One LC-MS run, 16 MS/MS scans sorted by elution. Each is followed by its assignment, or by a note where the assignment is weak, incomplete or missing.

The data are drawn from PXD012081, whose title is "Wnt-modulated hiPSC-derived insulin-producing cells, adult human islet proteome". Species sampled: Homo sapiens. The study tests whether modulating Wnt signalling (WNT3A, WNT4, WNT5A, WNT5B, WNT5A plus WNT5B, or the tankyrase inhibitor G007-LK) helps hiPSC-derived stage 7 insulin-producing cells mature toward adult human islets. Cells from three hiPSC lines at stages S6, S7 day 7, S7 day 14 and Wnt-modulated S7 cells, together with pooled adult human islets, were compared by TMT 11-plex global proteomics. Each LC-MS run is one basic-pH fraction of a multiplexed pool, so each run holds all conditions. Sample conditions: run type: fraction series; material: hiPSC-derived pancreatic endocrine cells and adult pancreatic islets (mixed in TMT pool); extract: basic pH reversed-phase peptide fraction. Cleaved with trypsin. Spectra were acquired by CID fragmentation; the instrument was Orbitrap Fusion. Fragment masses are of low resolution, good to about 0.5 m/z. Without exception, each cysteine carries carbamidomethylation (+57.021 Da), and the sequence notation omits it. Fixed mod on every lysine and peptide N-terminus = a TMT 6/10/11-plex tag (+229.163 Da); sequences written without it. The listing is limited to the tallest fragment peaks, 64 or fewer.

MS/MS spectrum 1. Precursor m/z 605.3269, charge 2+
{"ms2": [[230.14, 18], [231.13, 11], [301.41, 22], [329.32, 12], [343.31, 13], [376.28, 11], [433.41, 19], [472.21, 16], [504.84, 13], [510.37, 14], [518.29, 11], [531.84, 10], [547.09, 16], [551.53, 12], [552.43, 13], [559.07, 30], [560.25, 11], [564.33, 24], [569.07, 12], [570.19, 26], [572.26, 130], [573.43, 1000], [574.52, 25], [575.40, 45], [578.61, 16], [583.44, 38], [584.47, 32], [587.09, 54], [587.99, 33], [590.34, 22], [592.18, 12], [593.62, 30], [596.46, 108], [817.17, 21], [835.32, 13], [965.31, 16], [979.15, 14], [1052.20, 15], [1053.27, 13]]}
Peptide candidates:
#1 VM(ox)GSGSALSR 90%
Modifications: oxidation on M2
Precursor error: +0.5 ppm
Bonds covered: 1 of 9
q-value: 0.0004
Species: Homo sapiens
Order not shown by the fragments: V1-S4, G5-R10
Fragment annotation: {"y6": 590.34, "y6-H2O": 572.26, "y6-NH3": 573.43, "a1": 301.41, "p-H2O^2": 596.46, "y6-NH3 isotope": 574.52}

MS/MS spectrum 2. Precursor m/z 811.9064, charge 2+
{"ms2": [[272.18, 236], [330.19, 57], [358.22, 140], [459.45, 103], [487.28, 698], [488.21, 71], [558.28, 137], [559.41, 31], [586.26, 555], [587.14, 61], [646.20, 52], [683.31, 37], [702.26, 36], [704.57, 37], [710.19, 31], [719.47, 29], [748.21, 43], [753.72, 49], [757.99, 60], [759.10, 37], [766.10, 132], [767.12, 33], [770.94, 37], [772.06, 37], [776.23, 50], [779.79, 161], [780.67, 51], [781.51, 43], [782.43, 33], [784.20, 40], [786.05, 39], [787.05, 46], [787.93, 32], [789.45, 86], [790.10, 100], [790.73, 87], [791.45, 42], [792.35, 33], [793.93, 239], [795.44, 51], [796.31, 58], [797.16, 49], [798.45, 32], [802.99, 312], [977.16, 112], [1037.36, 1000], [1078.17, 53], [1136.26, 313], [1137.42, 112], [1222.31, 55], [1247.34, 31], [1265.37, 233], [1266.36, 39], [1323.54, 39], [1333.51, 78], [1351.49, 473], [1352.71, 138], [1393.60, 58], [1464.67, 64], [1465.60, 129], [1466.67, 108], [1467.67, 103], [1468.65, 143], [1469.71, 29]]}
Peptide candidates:
#1 QEVPMYTGSEPR 99%
Modifications: only the fixed ones
Precursor error: +0.6 ppm
Bonds covered: 7 of 11
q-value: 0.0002
Species: Homo sapiens
Order not shown by the fragments: M5-Y6, T7-S9, P11-R12
Fragment annotation: {"y2": 272.18, "y6": 646.20, "y9": 1037.36, "y10": 1136.26, "y11": 1265.37, "b1": 358.22, "b2": 487.28, "b3": 586.26, "b4": 683.31, "b6": 977.16, "b9": 1222.31, "b10": 1351.49, "y11-H2O": 1247.34, "b5-H2O": 796.31, "b10-H2O": 1333.51, "a1": 330.19, "a3": 558.28, "a10": 1323.54, "p-H2O^2": 802.99, "b3 isotope": 587.14, "y10 isotope": 1137.42, "y11 isotope": 1266.36}

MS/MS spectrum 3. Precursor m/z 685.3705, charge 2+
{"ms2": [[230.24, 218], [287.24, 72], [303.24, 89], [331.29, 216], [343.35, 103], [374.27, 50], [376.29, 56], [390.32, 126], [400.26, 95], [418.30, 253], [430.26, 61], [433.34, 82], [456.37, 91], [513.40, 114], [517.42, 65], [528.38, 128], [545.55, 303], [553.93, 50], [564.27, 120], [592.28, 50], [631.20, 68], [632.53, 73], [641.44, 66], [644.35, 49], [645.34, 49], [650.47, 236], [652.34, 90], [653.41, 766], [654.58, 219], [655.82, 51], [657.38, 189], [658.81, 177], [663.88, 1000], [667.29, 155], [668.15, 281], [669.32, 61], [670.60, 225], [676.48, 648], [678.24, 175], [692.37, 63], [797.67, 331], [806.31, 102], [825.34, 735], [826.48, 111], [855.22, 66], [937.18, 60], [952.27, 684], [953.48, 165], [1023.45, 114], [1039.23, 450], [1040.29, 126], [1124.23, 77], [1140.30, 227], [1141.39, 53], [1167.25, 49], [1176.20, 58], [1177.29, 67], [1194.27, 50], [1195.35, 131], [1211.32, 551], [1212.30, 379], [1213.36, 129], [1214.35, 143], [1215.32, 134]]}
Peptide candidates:
#1 TSPYFPTTAR 99%
Modifications: only the fixed ones
Precursor error: +1.7 ppm
Bonds covered: 7 of 9
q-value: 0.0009
Species: Homo sapiens
Order not shown by the fragments: P6-T7, T8-A9
Fragment annotation: {"y5": 545.55, "y6": 692.37, "y7": 855.22, "y8": 952.27, "y9": 1039.23, "b1": 331.29, "b2": 418.30, "b4": 678.24, "b5": 825.34, "b7": 1023.45, "b9": 1195.35, "y4-H2O": 430.26, "b2-H2O": 400.26, "a1": 303.24, "a2": 390.32, "p-H2O^2": 676.48, "b5 isotope": 826.48, "y9 isotope": 1040.29}

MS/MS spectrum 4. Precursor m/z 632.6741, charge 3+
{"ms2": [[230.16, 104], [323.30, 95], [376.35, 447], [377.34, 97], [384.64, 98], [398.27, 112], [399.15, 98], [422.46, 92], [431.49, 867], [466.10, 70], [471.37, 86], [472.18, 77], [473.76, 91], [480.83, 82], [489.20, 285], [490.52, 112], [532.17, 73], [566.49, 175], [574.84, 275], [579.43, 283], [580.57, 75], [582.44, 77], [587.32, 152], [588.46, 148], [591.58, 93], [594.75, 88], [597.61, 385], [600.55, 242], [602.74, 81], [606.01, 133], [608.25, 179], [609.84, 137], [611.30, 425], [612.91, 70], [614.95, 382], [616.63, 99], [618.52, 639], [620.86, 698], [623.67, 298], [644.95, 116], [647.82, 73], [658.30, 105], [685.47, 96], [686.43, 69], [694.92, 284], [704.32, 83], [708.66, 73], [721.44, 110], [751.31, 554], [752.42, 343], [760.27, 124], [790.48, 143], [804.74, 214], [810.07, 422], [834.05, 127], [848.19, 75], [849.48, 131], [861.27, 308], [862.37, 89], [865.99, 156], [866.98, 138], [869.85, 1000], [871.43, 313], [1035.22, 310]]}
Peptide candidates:
#1 SCMLQADSEKLR 99%
Modifications: only the fixed ones
Precursor error: -0.3 ppm
Bonds covered: 5 of 11
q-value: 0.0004
Order not shown by the fragments: C2-M3, L4-D7, S8-E9, L11-R12
Fragment annotation: {"y3^2": 323.30, "y9^2": 644.95, "y11^2": 790.48, "b3": 608.25, "b7": 1035.22, "b10^2": 804.74, "y5 or b11^2": 861.27}

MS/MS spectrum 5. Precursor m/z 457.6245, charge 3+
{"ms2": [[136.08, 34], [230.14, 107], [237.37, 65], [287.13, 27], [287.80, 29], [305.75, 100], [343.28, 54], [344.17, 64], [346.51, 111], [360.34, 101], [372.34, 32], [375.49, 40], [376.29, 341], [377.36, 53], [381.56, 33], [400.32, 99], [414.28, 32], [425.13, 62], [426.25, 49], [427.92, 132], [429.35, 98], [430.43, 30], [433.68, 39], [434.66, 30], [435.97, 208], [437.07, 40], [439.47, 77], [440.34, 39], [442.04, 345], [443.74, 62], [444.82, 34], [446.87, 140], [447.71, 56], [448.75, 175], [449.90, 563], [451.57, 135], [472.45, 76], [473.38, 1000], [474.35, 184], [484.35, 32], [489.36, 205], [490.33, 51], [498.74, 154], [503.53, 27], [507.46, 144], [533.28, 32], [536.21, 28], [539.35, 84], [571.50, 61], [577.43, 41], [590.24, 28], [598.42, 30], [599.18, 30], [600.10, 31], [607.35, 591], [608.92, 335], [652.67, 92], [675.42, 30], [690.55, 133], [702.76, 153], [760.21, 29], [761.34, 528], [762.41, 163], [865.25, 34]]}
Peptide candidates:
#1 LAYIAHPK 80%
#2 RGLYYLK 15%
More than one peptide fits the precursor and some of the fragments.
Fragment annotation (first sequence): {"y1": 376.29, "y2": 473.38, "y3^2": 305.75, "b1": 343.28, "b2": 414.28, "b3": 577.43, "b4": 690.55, "b5": 761.34, "b6^2": 449.90, "b7^2": 498.74, "b7-H2O^2": 489.36, "immonium Y": 136.08, "y1 isotope": 377.36, "y2 isotope": 474.35, "b5 isotope": 762.41}

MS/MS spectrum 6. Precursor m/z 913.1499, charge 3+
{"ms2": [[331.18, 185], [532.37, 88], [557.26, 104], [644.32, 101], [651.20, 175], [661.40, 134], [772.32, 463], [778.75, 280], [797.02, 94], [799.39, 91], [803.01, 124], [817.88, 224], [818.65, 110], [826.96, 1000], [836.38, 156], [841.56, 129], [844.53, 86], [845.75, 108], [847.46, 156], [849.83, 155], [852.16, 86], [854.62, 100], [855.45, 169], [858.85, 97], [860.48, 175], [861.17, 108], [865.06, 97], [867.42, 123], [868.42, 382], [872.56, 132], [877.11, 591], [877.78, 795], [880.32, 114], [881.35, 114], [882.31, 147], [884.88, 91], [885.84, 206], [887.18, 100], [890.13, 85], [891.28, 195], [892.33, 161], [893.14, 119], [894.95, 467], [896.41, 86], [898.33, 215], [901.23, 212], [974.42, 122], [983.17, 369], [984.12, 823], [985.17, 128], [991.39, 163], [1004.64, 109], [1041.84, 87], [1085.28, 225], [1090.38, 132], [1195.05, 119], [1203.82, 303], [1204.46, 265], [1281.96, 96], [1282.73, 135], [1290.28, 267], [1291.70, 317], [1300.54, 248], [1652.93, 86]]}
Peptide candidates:
#1 TPESQPDTPPGTPLVSQDEKR 99%
Modifications: only the fixed ones
Precursor error: -2.1 ppm
Bonds covered: 12 of 20
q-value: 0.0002
Species: Homo sapiens
Order not shown by the fragments: P2-E3, S4-Q5, P6-D7, P10-T12, P13-L14, S16-D18
Fragment annotation: {"y2": 532.37, "y3": 661.40, "y6": 991.39, "y7": 1090.38, "y9": 1300.54, "y12^2": 778.75, "y13": 1652.93, "y13^2": 826.96, "y14^2": 877.78, "y16^2": 983.17, "y20^2": 1204.46, "b3": 557.26, "b5": 772.32, "b8": 1085.28, "b20^2": 1281.96, "y14-H2O^2": 868.42, "b15-H2O^2": 865.06, "b1 or y3^2": 331.18, "b4 or y3-NH3": 644.32, "y6-NH3 or y16-H2O^2": 974.42}

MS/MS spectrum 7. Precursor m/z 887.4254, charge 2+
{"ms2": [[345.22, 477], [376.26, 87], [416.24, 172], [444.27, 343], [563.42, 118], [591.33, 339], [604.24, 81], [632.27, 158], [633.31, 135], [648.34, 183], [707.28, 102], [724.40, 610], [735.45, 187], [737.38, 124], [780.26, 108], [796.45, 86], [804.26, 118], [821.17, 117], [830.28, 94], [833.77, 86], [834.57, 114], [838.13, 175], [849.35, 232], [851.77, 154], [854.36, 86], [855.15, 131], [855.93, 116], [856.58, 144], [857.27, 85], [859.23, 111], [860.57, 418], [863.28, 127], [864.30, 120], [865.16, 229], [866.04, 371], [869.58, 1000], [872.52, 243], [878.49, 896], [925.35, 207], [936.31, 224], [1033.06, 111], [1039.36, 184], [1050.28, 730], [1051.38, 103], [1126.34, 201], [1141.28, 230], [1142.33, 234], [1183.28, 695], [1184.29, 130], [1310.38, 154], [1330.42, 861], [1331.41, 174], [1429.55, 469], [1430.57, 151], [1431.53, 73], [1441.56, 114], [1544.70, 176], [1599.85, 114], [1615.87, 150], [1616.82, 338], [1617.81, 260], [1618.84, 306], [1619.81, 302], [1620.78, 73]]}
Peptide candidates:
#1 DVFGSNSNPYMGTR 99%
Modifications: only the fixed ones
Precursor error: +0.4 ppm
Bonds covered: 11 of 13
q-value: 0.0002
Species: Homo sapiens
Order not shown by the fragments: P9-Y10, G12-T13
Fragment annotation: {"y6": 724.40, "y7": 838.13, "y8": 925.35, "y9": 1039.36, "y10": 1126.34, "y11": 1183.28, "y12": 1330.42, "y13": 1429.55, "b1": 345.22, "b2": 444.27, "b3": 591.33, "b4": 648.34, "b5": 735.45, "b6": 849.35, "b7": 936.31, "b8": 1050.28, "b10": 1310.38, "b11": 1441.56, "b13": 1599.85, "a2": 416.24, "a5 or y6-NH3": 707.28, "p-H2O^2": 878.49, "b8 isotope": 1051.38, "y11 isotope": 1184.29, "y12 isotope": 1331.41, "y13 isotope": 1430.57}

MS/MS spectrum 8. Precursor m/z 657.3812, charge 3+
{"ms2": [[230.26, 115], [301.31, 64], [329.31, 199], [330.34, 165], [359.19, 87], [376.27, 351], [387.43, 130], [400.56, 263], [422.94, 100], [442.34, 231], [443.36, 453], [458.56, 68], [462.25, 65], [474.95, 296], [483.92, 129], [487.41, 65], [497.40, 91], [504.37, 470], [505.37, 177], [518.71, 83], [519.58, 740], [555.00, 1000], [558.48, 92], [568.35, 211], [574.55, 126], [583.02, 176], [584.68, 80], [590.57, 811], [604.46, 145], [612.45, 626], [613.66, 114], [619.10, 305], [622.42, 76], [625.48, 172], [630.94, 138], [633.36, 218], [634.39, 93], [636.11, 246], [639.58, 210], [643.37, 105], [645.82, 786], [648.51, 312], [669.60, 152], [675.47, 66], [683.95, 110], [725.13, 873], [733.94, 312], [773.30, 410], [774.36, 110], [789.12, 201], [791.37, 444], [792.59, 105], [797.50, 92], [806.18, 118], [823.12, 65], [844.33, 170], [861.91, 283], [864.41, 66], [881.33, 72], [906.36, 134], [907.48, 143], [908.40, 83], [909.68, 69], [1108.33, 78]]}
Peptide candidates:
#1 VSPVPLSGAAAGTEQK 99%
Modifications: only the fixed ones
Precursor error: -1.6 ppm
Bonds covered: 11 of 15
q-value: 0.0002
Species: Homo sapiens
Order not shown by the fragments: S2-V4, P5-S7
Fragment annotation: {"y1": 376.27, "y2": 504.37, "y3": 633.36, "y5": 791.37, "b1": 329.31, "b4": 612.45, "b7": 909.68, "b8^2": 483.92, "b9^2": 519.58, "b10^2": 555.00, "b11^2": 590.57, "b12^2": 619.10, "b13^2": 669.60, "b14^2": 733.94, "y2-NH3": 487.41, "y11-H2O^2": 622.42, "b8-H2O^2": 474.95, "b14-H2O^2": 725.13, "b15-H2O^2": 789.12, "a1": 301.31, "y2 isotope": 505.37, "y3 isotope": 634.39}

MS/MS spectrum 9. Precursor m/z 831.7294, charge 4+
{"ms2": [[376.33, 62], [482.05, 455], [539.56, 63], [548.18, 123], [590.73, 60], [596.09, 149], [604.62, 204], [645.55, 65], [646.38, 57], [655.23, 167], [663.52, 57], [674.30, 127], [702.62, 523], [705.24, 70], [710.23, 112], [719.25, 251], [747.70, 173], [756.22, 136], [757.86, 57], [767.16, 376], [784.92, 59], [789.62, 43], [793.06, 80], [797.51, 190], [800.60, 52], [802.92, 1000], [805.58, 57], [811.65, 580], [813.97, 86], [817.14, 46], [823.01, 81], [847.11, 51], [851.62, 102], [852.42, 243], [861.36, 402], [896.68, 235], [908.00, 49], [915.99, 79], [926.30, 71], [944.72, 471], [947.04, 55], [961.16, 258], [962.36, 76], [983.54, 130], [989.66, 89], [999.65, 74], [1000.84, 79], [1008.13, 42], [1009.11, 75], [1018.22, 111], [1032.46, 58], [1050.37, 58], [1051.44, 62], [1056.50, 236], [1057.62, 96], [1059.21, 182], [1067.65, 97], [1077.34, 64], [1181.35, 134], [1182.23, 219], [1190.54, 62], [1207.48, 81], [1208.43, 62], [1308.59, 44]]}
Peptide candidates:
#1 SPRPTSAPAITQGQVAEGGVLDASAKK 99%
Modifications: only the fixed ones
Precursor error: +2.0 ppm
Bonds covered: 14 of 26
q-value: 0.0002
Species: Homo sapiens
Order not shown by the fragments: S1-A9, L21-D22, A23-K26
Fragment annotation: {"y1": 376.33, "y5^2": 482.05, "y7^2": 596.09, "y8^2": 645.55, "y10^2": 702.62, "y11^2": 767.16, "y14^2": 915.99, "y15^2": 944.72, "b9^2": 548.18, "b10^2": 604.62, "b11": 1308.59, "b11^2": 655.23, "b12^2": 719.25, "b13^2": 747.70, "b14^2": 811.65, "b15^2": 861.36, "b16^2": 896.68, "b17^2": 961.16, "b18^2": 989.66, "b19^2": 1018.22, "b20^2": 1067.65}

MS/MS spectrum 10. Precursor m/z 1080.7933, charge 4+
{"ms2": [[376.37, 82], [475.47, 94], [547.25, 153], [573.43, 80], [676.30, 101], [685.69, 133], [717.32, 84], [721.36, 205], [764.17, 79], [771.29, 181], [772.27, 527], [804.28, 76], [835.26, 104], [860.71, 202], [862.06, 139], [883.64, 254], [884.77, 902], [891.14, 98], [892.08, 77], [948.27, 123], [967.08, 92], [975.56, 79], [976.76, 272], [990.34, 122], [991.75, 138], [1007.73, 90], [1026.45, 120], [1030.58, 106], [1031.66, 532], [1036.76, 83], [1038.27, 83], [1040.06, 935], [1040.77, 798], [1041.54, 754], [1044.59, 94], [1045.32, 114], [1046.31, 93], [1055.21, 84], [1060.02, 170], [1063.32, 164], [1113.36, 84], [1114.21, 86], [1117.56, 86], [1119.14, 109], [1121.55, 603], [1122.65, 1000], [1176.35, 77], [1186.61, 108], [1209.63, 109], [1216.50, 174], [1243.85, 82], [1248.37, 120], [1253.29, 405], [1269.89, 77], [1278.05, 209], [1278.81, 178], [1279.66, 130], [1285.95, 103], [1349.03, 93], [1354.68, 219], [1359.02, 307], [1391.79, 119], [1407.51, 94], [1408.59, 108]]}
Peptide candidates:
#1 NKIEEAPEATPQPSQPGPSSPISLSAEEENAEGEVSR 90%
Modifications: only the fixed ones
Precursor error: -0.1 ppm
Bonds covered: 9 of 36
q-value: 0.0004
Species: Homo sapiens
Order not shown by the fragments: N1-E8, A9-Q12, P13-Q15, P16-S19, S20-I22, S23-A26, E29-A31, G33-R37
Fragment annotation: {"y5": 547.25, "y6": 676.30, "y9": 990.34, "y11": 1248.37, "y15^2": 804.28, "y22^2": 1121.55, "y25^2": 1278.05, "b8^2": 685.69, "b15^2": 1040.06, "b19^2": 1209.63, "y23-H2O^2": 1176.35, "b20-H2O^2": 1243.85, "y20^2 or a5": 1044.59}

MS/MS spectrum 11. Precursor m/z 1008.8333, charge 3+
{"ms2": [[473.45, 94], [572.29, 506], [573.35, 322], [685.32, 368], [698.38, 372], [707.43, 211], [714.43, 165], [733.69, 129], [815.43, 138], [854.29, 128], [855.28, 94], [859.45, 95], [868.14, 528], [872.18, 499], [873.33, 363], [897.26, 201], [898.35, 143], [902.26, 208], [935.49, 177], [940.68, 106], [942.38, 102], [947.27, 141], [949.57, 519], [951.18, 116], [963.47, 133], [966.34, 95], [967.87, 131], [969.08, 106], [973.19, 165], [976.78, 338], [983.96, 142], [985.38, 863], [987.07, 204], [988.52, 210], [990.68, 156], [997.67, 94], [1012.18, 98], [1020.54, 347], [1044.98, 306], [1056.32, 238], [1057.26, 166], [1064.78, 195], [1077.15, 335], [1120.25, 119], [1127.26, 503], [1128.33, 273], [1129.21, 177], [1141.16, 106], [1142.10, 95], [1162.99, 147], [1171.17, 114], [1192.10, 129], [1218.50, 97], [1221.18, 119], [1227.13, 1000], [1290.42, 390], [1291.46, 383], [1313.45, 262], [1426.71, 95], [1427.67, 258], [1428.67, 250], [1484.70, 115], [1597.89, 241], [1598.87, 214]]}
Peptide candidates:
#1 AGVDLPDDEGNTALHYAALGNQPEATR 99%
Modifications: only the fixed ones
Precursor error: -0.2 ppm
Bonds covered: 13 of 26
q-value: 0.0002
Species: Homo sapiens
Order not shown by the fragments: A1-D4, P6-D7, D8-E9, G10-A13, Q22-R27
Fragment annotation: {"y7": 815.43, "y8": 872.18, "y9": 985.38, "y10": 1056.32, "y11": 1127.26, "y12": 1290.42, "y13": 1427.67, "y13^2": 714.43, "y18^2": 942.38, "y20^2": 1064.78, "y23^2": 1227.13, "b4": 572.29, "b5": 685.32, "b7": 897.26, "b13": 1484.70, "b14": 1597.89, "b15^2": 868.14, "b16^2": 949.57, "b18^2": 1020.54, "b19^2": 1077.15, "b21^2": 1162.99, "y8-H2O": 854.29, "b7 isotope": 898.35, "y10 isotope": 1057.26, "y11 isotope": 1128.33, "y12 isotope": 1291.46, "y13 isotope": 1428.67, "b14 isotope": 1598.87}

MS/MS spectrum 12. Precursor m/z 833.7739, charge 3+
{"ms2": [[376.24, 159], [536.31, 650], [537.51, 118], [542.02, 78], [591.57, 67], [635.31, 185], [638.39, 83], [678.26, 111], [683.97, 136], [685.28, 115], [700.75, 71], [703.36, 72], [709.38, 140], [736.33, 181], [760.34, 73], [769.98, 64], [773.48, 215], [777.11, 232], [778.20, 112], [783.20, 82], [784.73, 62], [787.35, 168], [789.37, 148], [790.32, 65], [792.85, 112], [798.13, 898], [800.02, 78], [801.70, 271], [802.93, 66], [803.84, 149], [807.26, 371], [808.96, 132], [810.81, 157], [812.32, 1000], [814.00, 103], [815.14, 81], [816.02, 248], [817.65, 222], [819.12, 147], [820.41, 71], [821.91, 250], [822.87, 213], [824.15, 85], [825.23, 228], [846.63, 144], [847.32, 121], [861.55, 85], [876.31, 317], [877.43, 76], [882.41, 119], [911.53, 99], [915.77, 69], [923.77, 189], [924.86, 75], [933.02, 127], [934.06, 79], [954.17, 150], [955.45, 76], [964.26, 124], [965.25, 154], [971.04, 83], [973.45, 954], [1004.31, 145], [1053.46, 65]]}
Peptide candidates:
#1 DGYIVVGAGNNQQFATVCK 99%
Modifications: only the fixed ones
Precursor error: +0.2 ppm
Bonds covered: 11 of 18
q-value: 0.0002
Species: Homo sapiens
Order not shown by the fragments: D1-I4, G7-A8, G9-Q12
Fragment annotation: {"y1": 376.24, "y2": 536.31, "y3": 635.31, "y4": 736.33, "y5": 807.26, "y13^2": 812.32, "y15^2": 911.53, "b4": 678.26, "b5": 777.11, "b6": 876.31, "b8": 1004.31, "b12^2": 709.38, "b13^2": 773.48, "b15^2": 882.41, "b16^2": 933.02, "y5-H2O": 789.37, "b17-H2O^2": 973.45, "b18-H2O^2": 1053.46, "y2 isotope": 537.51, "b5 isotope": 778.20, "b6 isotope": 877.43}

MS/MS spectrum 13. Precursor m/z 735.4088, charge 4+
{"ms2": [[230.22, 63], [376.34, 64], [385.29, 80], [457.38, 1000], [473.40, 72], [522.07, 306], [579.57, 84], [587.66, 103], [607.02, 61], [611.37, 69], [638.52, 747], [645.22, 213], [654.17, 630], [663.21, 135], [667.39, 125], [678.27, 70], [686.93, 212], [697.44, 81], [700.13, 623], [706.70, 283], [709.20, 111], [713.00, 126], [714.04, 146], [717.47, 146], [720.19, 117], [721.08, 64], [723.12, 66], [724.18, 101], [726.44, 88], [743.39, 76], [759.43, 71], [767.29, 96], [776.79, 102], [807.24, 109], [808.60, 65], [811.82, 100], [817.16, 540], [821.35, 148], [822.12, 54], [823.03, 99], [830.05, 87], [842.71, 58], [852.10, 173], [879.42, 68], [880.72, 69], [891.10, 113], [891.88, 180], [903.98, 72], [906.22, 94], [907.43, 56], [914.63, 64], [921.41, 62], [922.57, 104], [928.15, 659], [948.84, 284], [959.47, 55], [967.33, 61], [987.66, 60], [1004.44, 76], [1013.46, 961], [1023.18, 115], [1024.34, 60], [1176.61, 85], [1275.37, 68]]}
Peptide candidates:
#1 KPNEDMCLADQKPLPELPR 98%
Modifications: only the fixed ones
Precursor error: +1.2 ppm
Bonds covered: 7 of 18
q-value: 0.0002
Species: Homo sapiens
Order not shown by the fragments: P2-D5, M6-A9, Q11-K12, P13-L14, P15-E16, L17-R19
Fragment annotation: {"y3": 385.29, "y5": 611.37, "y7": 821.35, "y9^2": 654.17, "y14^2": 948.84, "y18^2": 1176.61, "b5^2": 522.07, "b9^2": 759.43, "b10^2": 817.16, "b14^3": 776.79, "b6^2 or b1": 587.66, "b7^2 or b2-NH3": 667.39, "b8^2 or y6": 724.18}

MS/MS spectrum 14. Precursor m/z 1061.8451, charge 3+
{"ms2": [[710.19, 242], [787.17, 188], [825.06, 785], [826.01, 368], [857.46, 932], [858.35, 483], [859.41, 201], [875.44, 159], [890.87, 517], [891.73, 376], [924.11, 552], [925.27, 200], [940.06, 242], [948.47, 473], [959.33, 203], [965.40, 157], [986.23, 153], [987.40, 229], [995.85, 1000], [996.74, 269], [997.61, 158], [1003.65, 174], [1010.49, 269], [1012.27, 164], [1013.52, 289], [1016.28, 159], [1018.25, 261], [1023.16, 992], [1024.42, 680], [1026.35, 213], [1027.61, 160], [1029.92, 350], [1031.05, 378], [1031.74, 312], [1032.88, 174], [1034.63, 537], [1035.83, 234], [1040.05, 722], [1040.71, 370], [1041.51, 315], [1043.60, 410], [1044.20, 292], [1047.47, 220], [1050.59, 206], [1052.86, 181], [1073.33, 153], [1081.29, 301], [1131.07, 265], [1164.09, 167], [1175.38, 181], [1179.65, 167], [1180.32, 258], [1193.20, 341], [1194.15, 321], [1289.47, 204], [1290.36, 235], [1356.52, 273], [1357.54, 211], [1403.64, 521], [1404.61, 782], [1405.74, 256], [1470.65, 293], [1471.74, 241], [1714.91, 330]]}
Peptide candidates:
#1 VTDIEATDTNNPNVNYGIVVDCGSSGSR 90%
Modifications: only the fixed ones
Precursor error: +4.6 ppm
Bonds covered: 13 of 27
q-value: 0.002
Species: Homo sapiens
Order not shown by the fragments: V1-E5, A6-T7, D8-T9, P12-V14, C22-R28
Fragment annotation: {"y7": 710.19, "y8": 825.06, "y9": 924.11, "y10": 1023.16, "y12": 1193.20, "y13": 1356.52, "y17^2": 890.87, "b5": 787.17, "b7": 959.33, "b9": 1175.38, "b10": 1289.47, "b11": 1403.64, "b14^2": 857.46, "b16^2": 995.85, "b17^2": 1024.42, "b18^2": 1081.29, "b20^2": 1180.32, "y8 isotope": 826.01, "y9 isotope": 925.27, "y12 isotope": 1194.15, "y13 isotope": 1357.54}

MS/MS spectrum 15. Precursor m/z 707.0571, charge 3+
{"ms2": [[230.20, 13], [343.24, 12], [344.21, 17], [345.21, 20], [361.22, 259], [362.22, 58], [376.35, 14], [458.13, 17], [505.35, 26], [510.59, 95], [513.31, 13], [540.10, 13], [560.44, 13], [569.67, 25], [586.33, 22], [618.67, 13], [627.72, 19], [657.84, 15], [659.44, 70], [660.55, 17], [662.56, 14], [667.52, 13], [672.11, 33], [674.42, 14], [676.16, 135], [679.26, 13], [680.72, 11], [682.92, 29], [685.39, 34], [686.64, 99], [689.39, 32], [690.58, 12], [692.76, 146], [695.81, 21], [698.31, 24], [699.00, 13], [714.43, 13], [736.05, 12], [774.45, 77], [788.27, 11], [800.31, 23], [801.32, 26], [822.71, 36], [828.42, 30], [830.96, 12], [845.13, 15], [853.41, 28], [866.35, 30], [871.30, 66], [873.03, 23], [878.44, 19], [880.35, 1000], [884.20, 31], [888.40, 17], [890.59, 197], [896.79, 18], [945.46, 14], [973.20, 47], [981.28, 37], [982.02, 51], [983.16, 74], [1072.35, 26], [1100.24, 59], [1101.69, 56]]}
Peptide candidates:
#1 DIQQSLADVSKDWR 99%
Modifications: only the fixed ones
Precursor error: +0.9 ppm
Bonds covered: 6 of 13
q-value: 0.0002
Species: Homo sapiens
Order not shown by the fragments: I2-Q3, Q4-S5, L6-D8, V9-D12
Fragment annotation: {"y2": 361.22, "y6^2": 510.59, "b1": 345.21, "b3": 586.33, "b5": 801.32, "b12^2": 880.35, "b13^2": 973.20, "y2 isotope": 362.22}

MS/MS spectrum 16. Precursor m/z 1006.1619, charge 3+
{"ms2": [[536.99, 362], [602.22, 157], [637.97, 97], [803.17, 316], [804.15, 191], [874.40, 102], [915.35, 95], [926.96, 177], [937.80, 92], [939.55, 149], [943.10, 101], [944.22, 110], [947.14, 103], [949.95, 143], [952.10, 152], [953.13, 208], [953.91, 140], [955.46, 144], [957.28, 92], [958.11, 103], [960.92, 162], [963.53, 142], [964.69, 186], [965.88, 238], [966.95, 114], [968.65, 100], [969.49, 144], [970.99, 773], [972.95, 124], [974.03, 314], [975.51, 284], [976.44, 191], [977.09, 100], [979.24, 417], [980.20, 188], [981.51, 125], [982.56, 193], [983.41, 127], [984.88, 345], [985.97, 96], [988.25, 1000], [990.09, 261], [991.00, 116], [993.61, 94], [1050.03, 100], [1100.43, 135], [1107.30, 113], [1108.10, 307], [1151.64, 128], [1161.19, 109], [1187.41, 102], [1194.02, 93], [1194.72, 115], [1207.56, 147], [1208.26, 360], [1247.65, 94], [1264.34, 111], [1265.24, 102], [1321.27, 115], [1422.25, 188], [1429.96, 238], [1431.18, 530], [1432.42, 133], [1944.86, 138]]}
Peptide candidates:
#1 EEAEDVSSYLCTESDKIPMAQR 90%
Modifications: only the fixed ones
Precursor error: +2.2 ppm
Bonds covered: 7 of 21
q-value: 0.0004
Species: Homo sapiens
Order not shown by the fragments: E1-D5, V6-S8, Y9-E13, P18-R22
Fragment annotation: {"y5": 602.22, "y7^2": 536.99, "y9^2": 637.97, "y14^2": 970.99, "b5": 803.17, "b14^2": 915.35, "b15": 1944.86, "b15^2": 972.95, "b16^2": 1151.64, "b17^2": 1208.26, "b18-H2O^2": 1247.65, "a6": 874.40, "b5 isotope": 804.15}